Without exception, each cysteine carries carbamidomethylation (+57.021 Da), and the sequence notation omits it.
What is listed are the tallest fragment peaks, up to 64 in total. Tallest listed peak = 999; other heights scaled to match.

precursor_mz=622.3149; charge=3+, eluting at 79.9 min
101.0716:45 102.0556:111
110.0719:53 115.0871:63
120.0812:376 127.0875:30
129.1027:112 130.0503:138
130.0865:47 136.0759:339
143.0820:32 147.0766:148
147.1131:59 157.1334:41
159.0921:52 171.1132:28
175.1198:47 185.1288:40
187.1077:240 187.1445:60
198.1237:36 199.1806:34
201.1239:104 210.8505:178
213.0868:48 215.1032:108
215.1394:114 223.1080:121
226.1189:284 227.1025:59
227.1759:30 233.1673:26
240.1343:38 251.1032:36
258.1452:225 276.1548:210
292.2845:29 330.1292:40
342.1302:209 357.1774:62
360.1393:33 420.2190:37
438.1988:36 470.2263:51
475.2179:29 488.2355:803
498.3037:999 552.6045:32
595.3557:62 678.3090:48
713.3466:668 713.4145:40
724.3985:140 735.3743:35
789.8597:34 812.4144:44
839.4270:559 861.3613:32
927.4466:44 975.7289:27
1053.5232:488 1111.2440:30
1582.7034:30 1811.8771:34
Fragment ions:
  498.3037 b4
  488.2355 y4
  713.3466 y6
  839.4270 b7
  1053.5232 b9
  226.1189 internal-PQ
  187.1077 internal-DV-CO
  258.1452 y2-H2O
  276.1548 y2
  342.1302 internal-DPE
  724.3985 b6
  129.1027 y1-H2O
  102.0556 imm. E
  215.1032 internal-DV
  357.1774 y6^2
  595.3557 b5
  147.1131 y1
  227.1025 internal-PE
  470.2263 y4-H2O
  213.0868 internal-DP
  130.0865 y1-NH3
  101.0716 imm. Q
  927.4466 y8
  812.4144 y7
  330.1292 internal-DVD
  420.2190 b7^2
  438.1988 internal-PQPD
  198.1237 internal-PQ-CO
  199.1806 internal-LL-CO
  789.8597 y14-NH3^2
  127.0875 b2-NH3^2
  227.1759 internal-LL
Top hit: RLLDPEDVDVPQPDEK
Probability correct: 99%
Competing matches: n/a
Error: +0.8 ppm
Explained intensity: 71%
Bonds covered: 10 of 15
Species: Homo sapiens
Peptide ends: one end was not made by the enzyme
Order not shown by the fragments: R1-D4, P11-Q12, P13-D14

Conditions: Sample: Homo sapiens. The sample: material: brain microvessels; extract: tryptic peptides (FASP). Digestion was done with trypsin. Instrument = Q Exactive HF; fragmentation = HCD.